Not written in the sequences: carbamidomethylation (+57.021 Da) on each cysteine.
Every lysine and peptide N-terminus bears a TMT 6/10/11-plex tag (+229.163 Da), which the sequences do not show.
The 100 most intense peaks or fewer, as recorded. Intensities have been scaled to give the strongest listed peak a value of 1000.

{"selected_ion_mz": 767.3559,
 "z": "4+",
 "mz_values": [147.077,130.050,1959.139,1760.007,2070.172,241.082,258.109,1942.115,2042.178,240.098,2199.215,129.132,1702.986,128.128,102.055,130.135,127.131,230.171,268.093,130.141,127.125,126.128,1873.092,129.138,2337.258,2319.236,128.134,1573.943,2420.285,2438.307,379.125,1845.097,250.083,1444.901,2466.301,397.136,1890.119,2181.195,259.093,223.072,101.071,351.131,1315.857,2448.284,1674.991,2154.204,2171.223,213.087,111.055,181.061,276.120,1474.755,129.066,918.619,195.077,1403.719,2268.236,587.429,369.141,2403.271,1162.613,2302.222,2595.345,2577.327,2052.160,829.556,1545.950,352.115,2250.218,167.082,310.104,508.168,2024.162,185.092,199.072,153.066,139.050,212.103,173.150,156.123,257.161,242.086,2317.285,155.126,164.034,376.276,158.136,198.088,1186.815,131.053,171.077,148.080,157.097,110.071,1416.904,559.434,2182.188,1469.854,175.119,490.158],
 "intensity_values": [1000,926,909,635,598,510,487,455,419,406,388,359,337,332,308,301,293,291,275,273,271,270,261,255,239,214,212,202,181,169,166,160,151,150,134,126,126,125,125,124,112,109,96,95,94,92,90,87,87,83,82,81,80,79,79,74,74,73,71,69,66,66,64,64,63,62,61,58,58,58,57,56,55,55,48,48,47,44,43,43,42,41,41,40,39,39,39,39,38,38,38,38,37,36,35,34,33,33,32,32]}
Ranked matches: no reliable match
Neutral mass: 3065.394 Da

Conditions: The sample is from Homo sapiens. Conditions of this sample: strain: iPSC line with NKX2-1 GFP and SFTPC tdTomato reporters; material: iPSC-derived alveolar epithelial type 2 cells; genotype: doxycycline-inducible KRAS G12D in AAVS1; extract: phosphopeptide enrichment; tmt mix: doxycycline vs vehicle. Digestion: trypsin. The instrument was Q Exactive HF-X. Fragment m/z values are singly charged equivalents where a charge could be assigned, and as recorded otherwise.